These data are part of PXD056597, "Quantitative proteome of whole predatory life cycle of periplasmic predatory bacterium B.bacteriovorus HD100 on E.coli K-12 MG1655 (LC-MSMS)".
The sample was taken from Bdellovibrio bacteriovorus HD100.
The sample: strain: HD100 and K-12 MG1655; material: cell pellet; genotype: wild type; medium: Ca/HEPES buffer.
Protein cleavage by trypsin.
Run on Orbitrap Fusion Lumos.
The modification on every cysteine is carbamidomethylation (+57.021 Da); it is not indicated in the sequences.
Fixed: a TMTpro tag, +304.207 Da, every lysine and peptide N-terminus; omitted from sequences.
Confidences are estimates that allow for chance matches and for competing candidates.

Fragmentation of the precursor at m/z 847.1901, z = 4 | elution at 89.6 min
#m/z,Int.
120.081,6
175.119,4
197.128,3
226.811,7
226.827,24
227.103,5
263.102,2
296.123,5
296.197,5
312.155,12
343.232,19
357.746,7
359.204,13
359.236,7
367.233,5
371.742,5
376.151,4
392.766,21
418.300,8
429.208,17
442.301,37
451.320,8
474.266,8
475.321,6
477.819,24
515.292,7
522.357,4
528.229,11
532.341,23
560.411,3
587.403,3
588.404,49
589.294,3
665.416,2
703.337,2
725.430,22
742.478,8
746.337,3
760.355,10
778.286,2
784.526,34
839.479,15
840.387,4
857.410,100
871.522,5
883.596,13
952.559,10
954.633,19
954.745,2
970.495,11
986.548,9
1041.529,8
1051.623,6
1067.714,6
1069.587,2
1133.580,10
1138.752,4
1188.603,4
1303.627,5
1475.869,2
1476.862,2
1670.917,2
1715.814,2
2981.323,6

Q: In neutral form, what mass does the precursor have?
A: The neutral mass is 3384.731 Da, from (m/z − 1.00728) × 4.

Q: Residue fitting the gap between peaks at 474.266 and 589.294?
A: gap=115.028; residue=aspartate (D); residue mass=115.027

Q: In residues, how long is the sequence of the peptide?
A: Residue count: 30.

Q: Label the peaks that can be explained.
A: 120.08 [imm F], 175.12 [y1], 197.13 [internal-PV], 227.10 [internal-PE], 263.10 [internal-DF], 296.20 [internal-PVV], 359.24 [y3], 367.23 [internal-GIPV], 418.30 [b1], 429.21 [y8^2+], 474.27 [y4], 475.32 [b2], 528.23 [internal-PESVD], 560.41 [a3], 588.40 [b3], 589.29 [y5], 703.34 [y6], 760.36 [y7], 784.53 [b5], 840.39 [y8-17], 857.41 [y8], 883.60 [b6], 954.63 [b7], 970.50 [y9], 1041.53 [y10], 1067.71 [b8], 1138.75 [b9], 1188.60 [y11], 1303.63 [y12], 1670.92 [b14], 1715.81 [y16]

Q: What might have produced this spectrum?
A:
1. LGIPVVAIADTNSDPESVDFAIPGNDDAIR (0.99)

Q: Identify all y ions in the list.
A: y1, y3, y4, y5, y6, y7, y8, y9, y10, y11, y12 and y16.